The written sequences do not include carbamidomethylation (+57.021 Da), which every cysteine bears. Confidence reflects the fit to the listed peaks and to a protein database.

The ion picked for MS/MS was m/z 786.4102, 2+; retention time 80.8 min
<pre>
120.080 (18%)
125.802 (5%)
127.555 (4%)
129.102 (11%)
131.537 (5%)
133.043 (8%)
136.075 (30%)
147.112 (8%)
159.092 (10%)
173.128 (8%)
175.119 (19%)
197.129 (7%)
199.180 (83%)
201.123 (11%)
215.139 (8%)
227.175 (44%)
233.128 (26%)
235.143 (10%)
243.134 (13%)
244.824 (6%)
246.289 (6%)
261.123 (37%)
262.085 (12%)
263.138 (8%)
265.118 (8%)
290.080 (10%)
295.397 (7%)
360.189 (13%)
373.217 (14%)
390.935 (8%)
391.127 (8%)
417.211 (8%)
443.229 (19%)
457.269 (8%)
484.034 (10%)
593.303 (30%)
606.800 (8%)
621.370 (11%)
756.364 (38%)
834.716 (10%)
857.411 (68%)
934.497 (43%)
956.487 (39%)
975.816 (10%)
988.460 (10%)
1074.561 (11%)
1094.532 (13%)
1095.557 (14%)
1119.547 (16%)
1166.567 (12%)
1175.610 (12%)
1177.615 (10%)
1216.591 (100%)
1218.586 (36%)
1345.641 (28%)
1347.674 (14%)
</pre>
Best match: LIEPYVTYGYPTR
How sure: 0.99
Other possibilities: -
Monoisotopic mass: 1570.8031 Da; Mass error: +1.7 ppm; Bonds covered: 9 of 12; Measured neutral mass: 1570.806 Da; Stretches of unproven order: G9-Y10, P11-T12
Assignments:
<pre>
120.080 (18%) "n/a"
125.802 (5%) "n/a"
127.555 (4%) "n/a"
129.102 (11%) "n/a"
131.537 (5%) "n/a"
133.043 (8%) "n/a"
136.075 (30%) "imm. Y"
147.112 (8%) "n/a"
159.092 (10%) "n/a"
173.128 (8%) "VT-CO internal"
175.119 (19%) "y1"
197.129 (7%) "n/a"
199.180 (83%) "a2"
201.123 (11%) "VT internal"
215.139 (8%) "IE-CO internal"
227.175 (44%) "b2"
233.128 (26%) "PY-CO internal"
235.143 (10%) "YV-CO internal"
243.134 (13%) "IE internal"
244.824 (6%) "n/a"
246.289 (6%) "n/a"
261.123 (37%) "PY internal"
262.085 (12%) "n/a"
263.138 (8%) "YV internal"
265.118 (8%) "TY internal"
290.080 (10%) "n/a"
295.397 (7%) "n/a"
360.189 (13%) "PYV internal"
373.217 (14%) "y3"
390.935 (8%) "n/a"
391.127 (8%) "n/a"
417.211 (8%) "n/a"
443.229 (19%) "n/a"
457.269 (8%) "n/a"
484.034 (10%) "n/a"
593.303 (30%) "y5"
606.800 (8%) "n/a"
621.370 (11%) "n/a"
756.364 (38%) "y6"
834.716 (10%) "n/a"
857.411 (68%) "y7"
934.497 (43%) "n/a"
956.487 (39%) "y8"
975.816 (10%) "n/a"
988.460 (10%) "n/a"
1074.561 (11%) "n/a"
1094.532 (13%) "n/a"
1095.557 (14%) "n/a"
1119.547 (16%) "y9"
1166.567 (12%) "n/a"
1175.610 (12%) "n/a"
1177.615 (10%) "n/a"
1216.591 (100%) "y10"
1218.586 (36%) "n/a"
1345.641 (28%) "y11"
1347.674 (14%) "n/a"
</pre>

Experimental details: Metaproteomics of free-living bacterioplankton (0.2–3 µm) during a North Sea spring phytoplankton bloom, sampled at 7 am and 9 pm on three consecutive days to resolve semi-diurnal changes, plus single morning samples six days before and four days after to capture longer-term changes. Each filter was analysed in replicate by gel fractionation LC-MS/MS. Sample conditions: organism: bacterioplankton community (unclassified bacteria); material: seawater, 0.2-3 µm filter fraction (free-living bacteria); setting: coastal North Sea, 1 m depth, spring phytoplankton bloom; time: sampling day 7; time of day: 9 pm (late); fraction: gel slice 19. The enzyme used for digestion was trypsin. Spectra were acquired by HCD fragmentation; the instrument was Q Exactive.